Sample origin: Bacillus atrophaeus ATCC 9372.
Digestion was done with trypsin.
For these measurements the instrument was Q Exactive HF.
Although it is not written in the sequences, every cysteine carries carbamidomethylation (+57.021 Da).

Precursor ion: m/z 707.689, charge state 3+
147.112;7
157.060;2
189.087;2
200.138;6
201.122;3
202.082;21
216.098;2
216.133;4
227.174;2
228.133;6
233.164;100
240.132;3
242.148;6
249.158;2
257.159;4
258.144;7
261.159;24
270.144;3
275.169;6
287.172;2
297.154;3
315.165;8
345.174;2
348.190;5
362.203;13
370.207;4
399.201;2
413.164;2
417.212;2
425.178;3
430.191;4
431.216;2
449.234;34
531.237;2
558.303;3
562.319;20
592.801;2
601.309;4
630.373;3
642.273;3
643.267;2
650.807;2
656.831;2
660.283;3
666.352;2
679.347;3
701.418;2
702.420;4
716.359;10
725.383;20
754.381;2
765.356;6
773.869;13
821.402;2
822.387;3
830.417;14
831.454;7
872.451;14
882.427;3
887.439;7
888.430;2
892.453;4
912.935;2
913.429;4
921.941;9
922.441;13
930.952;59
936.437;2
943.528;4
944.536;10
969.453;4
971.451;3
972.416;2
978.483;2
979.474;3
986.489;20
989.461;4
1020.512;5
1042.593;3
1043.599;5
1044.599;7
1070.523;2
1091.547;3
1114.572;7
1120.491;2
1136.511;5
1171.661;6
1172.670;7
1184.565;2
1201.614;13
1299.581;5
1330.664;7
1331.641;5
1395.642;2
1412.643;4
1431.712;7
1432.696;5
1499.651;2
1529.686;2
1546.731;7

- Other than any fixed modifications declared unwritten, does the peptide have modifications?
  None.

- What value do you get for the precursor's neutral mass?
  It is 2120.045 Da, since (m/z − 1.00728) × 3 gives that value.

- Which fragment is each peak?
  147.112 = y(1); 275.169 = y(2); 362.203 = y(3); 449.234 = y(4); 562.319 = y(5); 725.383 = y(6); 872.451 = y(7); 986.489 = y(8); 1114.572 = y(9); 1201.614 = y(10); 601.309 = y(10)++; 1330.664 = y(11); 1431.712 = y(12); 716.359 = y(12)++; 1546.731 = y(13); 773.869 = y(13)++; 830.417 = y(14)++; 887.439 = y(15)++; 930.952 = y(16)++; 261.159 = b(2); 348.190 = b(3); 257.159 = y(2)-H2O; 258.144 = y(2)-NH3; 345.174 = y(3)-NH3; 431.216 = y(4)-H2O; 969.453 = y(8)-NH3; 592.801 = y(10)-NH3++; 656.831 = y(11)-H2O++; 1529.686 = y(13)-NH3; 765.356 = y(13)-NH3++; 821.402 = y(14)-H2O++; 921.941 = y(16)-H2O++; 922.441 = y(16)-NH3++; 978.483 = y(17)-H2O++; 989.461 = b(9)-H2O; 979.474 = b(17)-NH3++; 233.164 = a(2); 200.138 = int(NL-CO); 201.122 = int(LS); 202.082 = int(SN); 216.098 = int(SQ); 216.133 = int(SK); 228.133 = int(NL); 297.154 = int(LSN-H2O); 315.165 = int(LSN); 425.178 = int(NFY); 430.191 = int(SNLD)

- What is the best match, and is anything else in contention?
  FLSNLDTESKNFYISSQK, very strong

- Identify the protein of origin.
  Bacteriocin-associated integral membrane protein (BATR1942_20270, A0ABM5M486), residues 110 to 127.